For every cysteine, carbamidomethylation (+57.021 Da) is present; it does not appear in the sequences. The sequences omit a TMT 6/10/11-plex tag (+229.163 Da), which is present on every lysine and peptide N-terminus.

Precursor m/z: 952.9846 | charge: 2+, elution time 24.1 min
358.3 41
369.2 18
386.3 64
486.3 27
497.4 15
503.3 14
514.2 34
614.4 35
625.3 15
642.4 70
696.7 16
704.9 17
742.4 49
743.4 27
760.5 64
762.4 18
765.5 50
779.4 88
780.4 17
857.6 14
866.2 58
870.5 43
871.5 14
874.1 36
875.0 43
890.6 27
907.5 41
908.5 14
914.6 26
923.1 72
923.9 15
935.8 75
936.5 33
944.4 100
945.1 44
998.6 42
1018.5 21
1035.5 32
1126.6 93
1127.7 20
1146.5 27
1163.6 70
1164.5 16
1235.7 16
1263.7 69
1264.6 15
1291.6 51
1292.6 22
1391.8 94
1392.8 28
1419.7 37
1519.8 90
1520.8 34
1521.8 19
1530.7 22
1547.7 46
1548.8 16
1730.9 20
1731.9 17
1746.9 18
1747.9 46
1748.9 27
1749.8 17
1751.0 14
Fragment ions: 386.3 (y3 +PNR); 514.2 (y4 +Q); 642.4 (y5 +Q); 779.4 (y6 +H); 907.5 (y7 +Q); 1035.5 (y8 +Q); 1163.6 (y9 +Q); 1291.6 (y10 +Q); 1419.7 (y11 +Q); 1547.7 (y12 +Q); 358.3 (b1 +Q); 486.3 (b2 +Q); 614.4 (b3 +Q); 742.4 (b4 +Q); 870.5 (b5 +Q); 998.6 (b6 +Q); 1126.6 (b7 +Q); 1263.7 (b8 +H); 1391.8 (b9 +Q); 696.7 (b9++); 1519.8 (b10 +Q); 760.5 (b10++); 1730.9 (b12 +PN); 866.2 (b12++); 369.2 (y3-NH3); 625.3 (y5-NH3); 762.4 (y6-NH3); 1018.5 (y8-NH3); 1146.5 (y9-NH3); 1530.7 (y12-NH3); 743.4 (b4 13C); 780.4 (y6 13C); 871.5 (b5 13C); 908.5 (y7 13C); 1127.7 (b7 13C); 1164.5 (y9 13C); 1264.6 (b8 13C); 1292.6 (y10 13C); 1392.8 (b9 13C); 1520.8 (b10 13C); 1548.8 (y12 13C); 1731.9 (b12 13C)
Peptide call: QQQQQQQHQQPNR
How sure: firm
Mods: only the fixed ones | Elemental formula: C74[13C]4H126N29[15N]O26 | Calculated mass: 1903.9564 Da | Mass error: -0.9 ppm | Explained intensity: 69% | Bonds covered: 11 of 12

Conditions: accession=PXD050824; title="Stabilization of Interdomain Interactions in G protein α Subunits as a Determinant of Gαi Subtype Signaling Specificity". This sample is of Homo sapiens origin. The proteins had been digested by trypsin. Precursors were fragmented using CID; instrument: Orbitrap Fusion. Low-resolution MS/MS; allow 0.5 m/z on fragment masses.